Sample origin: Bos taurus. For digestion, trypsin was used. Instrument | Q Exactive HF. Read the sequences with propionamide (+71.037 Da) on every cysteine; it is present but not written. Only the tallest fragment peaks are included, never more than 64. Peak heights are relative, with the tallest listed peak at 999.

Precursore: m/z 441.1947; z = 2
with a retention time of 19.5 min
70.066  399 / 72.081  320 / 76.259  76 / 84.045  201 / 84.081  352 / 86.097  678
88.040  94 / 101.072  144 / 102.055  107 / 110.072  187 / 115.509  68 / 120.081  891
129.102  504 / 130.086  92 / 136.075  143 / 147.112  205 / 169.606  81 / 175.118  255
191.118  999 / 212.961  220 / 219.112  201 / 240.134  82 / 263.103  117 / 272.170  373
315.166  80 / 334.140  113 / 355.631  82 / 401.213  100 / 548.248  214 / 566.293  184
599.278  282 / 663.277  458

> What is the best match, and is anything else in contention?
AFDM(ox)EPR, probability 99%

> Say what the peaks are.
* 175.12 = y1+
* 272.17 = y2+
* 401.21 = y3+
* 548.25 = y4+
* 663.28 = y5+
* 219.11 = b2+
* 334.14 = b3+
* 599.28 = y5-CH4SO+
* 191.12 = a2+
* 263.10 = internal FD
* 70.07 = Imm-P
* 84.05 = Imm-E-H2O
* 88.04 = Imm-D
* 102.06 = Imm-E
* 120.08 = Imm-F

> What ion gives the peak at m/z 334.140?
The ion observed at m/z 334.140 is b3+. It represents the first 3 residues (AFD), charge 1+.

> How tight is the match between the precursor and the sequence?
Against the calculated m/z of 441.1947, the error is -0.1 ppm.